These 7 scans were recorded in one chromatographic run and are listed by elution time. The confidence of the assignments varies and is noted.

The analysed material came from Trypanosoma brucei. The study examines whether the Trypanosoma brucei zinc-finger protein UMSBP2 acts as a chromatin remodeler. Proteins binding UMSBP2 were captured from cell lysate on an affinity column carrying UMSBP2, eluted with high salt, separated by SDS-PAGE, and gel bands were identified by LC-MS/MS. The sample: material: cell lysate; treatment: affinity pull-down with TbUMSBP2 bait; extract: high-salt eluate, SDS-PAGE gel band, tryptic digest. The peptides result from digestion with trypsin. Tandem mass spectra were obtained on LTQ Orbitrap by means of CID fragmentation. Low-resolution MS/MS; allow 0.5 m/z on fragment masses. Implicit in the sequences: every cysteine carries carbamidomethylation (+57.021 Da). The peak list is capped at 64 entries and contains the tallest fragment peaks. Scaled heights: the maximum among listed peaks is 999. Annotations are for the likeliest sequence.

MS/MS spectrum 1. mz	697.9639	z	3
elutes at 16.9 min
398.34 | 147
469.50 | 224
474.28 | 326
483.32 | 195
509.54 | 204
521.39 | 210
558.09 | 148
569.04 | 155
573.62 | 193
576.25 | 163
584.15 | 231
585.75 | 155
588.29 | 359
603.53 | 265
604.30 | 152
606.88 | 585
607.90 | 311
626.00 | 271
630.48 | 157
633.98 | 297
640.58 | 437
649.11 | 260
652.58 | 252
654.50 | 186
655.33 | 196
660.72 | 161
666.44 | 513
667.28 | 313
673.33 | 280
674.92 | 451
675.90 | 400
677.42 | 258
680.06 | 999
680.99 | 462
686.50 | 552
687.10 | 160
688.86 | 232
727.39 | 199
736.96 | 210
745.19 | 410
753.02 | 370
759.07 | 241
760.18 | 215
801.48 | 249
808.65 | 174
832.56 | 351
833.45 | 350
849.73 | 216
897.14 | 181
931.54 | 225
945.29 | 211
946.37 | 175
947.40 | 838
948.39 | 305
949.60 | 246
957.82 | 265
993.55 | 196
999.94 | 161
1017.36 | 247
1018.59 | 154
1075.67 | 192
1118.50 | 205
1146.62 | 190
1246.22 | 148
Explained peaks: 474.28 [y(4)] | 509.54 [b(10)(2+)] | 588.29 [b(6)] | 630.48 [b(12)(2+)] | 745.19 [b(14)(2+)] | 753.02 [y(13)(2+)] | 947.40 [y(8)] | 948.39 [y(8) M+1] | 1017.36 [b(10)]
First choice: GKDSAEGNEEQNDDEDIAR, 90%

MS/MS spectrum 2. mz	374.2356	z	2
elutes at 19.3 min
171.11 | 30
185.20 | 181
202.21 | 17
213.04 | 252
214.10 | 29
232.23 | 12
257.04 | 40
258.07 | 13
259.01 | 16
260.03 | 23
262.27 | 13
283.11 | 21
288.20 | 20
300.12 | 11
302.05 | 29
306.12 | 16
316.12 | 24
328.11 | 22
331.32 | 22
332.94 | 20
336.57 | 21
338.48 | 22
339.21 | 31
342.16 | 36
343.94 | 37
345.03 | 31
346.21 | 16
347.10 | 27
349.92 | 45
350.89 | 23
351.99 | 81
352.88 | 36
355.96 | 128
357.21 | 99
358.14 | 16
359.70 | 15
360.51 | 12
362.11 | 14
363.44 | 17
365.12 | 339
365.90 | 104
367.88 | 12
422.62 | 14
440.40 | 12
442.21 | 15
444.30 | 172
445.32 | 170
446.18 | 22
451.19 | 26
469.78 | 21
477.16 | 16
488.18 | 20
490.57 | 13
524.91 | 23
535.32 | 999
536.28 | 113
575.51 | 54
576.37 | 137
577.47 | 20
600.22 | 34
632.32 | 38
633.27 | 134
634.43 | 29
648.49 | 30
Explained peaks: 185.20 [a(2)] | 213.04 [b(2)] | 347.10 [y(3)] | 365.12 [p-H2O(2+)] | 535.32 [y(5)] | 536.28 [y(5) M+1] | 648.49 [y(6)]
First choice: VISTSLK, 80%

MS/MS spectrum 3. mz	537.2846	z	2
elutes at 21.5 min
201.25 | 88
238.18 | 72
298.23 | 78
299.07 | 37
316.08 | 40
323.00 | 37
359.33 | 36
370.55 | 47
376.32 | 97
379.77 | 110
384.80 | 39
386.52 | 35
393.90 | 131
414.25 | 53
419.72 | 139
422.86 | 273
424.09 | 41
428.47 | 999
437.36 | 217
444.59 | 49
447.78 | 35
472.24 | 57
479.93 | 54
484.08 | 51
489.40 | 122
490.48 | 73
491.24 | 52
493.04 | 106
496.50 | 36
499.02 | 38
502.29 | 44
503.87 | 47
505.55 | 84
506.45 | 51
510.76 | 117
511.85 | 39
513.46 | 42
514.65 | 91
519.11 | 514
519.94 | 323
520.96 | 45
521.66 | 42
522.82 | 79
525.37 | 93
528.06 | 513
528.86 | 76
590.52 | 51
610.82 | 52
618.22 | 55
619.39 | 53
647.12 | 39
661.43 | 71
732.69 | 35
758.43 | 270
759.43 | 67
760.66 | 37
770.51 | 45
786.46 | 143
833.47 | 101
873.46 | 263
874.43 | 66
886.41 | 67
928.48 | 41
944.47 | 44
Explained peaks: none made
First choice: unidentified

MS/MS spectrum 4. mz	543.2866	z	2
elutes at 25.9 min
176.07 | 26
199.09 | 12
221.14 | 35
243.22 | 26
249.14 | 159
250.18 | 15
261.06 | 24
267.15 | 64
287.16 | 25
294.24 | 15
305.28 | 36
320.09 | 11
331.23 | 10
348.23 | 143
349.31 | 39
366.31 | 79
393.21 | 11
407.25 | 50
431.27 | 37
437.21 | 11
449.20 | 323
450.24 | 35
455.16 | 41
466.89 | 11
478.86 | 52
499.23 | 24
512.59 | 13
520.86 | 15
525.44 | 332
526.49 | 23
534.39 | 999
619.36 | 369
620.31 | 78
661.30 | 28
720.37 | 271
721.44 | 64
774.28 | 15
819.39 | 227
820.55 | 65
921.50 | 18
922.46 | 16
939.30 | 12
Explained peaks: 249.14 [b(2)-H2O] | 267.15 [b(2)] | 348.23 [b(3)-H2O] | 366.31 [b(3)] | 407.25 [y(3)] | 449.20 [b(4)-H2O] | 478.86 [y(8)(2+)] | 534.39 [p-H2O(2+)] | 619.36 [y(5)] | 620.31 [y(5) M+1] | 661.30 [b(6)-H2O] | 720.37 [y(6)] | 721.44 [y(6) M+1] | 819.39 [y(7)] | 820.55 [y(7) M+1]
First choice: EHVTPDLFK, 99%

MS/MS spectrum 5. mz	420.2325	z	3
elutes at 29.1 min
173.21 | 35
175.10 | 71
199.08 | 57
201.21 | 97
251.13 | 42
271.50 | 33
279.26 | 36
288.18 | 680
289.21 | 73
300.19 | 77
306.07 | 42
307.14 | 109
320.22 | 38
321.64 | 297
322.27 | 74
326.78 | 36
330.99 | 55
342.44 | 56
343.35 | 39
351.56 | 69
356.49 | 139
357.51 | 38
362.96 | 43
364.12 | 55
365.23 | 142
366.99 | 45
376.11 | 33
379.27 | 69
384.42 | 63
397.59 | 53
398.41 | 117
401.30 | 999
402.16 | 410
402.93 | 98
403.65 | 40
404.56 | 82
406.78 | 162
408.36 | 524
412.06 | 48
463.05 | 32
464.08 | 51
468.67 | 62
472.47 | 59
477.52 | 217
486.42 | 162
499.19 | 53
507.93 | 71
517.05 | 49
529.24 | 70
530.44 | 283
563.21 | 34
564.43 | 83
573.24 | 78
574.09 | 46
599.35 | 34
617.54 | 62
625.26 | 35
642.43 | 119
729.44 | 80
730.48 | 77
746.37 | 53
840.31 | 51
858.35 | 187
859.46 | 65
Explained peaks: 175.10 [y(1)] | 201.21 [y(3)(2+)] | 288.18 [y(2)] | 321.64 [b(5)(2+)] | 356.49 [b(6)-H2O(2+)] | 365.23 [b(6)(2+)] | 401.30 [y(3)] | 477.52 [b(8)-H2O(2+)] | 486.42 [b(8)(2+)] | 530.44 [y(4)] | 564.43 [y(9)-H2O(2+)] | 617.54 [y(5)] | 642.43 [b(5)] | 729.44 [b(6)] | 858.35 [b(7)] | 859.46 [b(7) M+1]
First choice: LLHYDSELLR, 99%

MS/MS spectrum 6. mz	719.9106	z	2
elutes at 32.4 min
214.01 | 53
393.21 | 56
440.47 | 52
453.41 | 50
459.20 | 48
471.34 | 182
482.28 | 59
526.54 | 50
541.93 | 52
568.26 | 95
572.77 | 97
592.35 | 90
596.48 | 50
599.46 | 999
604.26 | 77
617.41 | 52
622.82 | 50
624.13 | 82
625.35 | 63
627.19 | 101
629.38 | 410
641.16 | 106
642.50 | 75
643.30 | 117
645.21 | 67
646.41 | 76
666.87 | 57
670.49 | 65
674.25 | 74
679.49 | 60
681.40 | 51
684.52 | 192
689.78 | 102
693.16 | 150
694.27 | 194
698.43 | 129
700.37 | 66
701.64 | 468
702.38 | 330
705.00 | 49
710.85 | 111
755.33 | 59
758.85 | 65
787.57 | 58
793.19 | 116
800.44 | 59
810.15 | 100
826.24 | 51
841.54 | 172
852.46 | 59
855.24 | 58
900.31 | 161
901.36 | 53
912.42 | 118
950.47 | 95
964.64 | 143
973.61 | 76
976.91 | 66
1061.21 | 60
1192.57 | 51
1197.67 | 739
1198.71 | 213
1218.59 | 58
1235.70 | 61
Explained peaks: 471.34 [y(5)] | 482.28 [b(4)-NH3] | 599.46 [y(12)(2+)] | 629.38 [y(7)] | 694.27 [b(6)-NH3] | 710.85 [p-H2O(2+)] | 841.54 [y(9)] | 950.47 [b(9)-H2O] | 1197.67 [y(12)] | 1198.71 [y(12) M+1] | 1218.59 [b(12)-NH3] | 1235.70 [b(12)]
First choice: QIPCVLVGTPGIGK, 90%

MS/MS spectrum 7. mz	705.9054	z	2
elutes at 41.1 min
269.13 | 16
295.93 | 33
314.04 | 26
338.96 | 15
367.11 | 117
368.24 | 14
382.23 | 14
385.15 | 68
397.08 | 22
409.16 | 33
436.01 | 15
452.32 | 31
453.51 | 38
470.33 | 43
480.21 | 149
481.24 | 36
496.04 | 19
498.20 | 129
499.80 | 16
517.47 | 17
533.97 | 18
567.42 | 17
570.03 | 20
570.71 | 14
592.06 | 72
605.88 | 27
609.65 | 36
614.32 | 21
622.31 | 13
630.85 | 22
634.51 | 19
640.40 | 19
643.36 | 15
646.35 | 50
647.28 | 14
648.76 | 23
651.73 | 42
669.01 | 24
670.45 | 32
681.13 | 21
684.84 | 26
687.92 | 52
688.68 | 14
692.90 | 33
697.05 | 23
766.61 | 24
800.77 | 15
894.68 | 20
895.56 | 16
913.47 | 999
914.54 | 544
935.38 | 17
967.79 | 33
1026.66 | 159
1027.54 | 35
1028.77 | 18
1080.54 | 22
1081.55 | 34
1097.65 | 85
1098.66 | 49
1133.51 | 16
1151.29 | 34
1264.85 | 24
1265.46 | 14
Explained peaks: 314.04 [b(3)] | 367.11 [b(4)-H2O] | 368.24 [b(4)-H2O M+1] | 385.15 [b(4)] | 470.33 [a(5)] | 480.21 [b(5)-H2O] | 481.24 [b(5)-H2O M+1] | 498.20 [b(5)] | 605.88 [y(11)(2+)] | 646.35 [y(5)] | 647.28 [y(5) M+1] | 697.05 [p-H2O(2+)] | 913.47 [y(8)] | 914.54 [y(8) M+1] | 1026.66 [y(9)] | 1027.54 [y(9) M+1] | 1097.65 [y(10)] | 1098.66 [y(10) M+1]
First choice: EALALPAVEWALK, 99%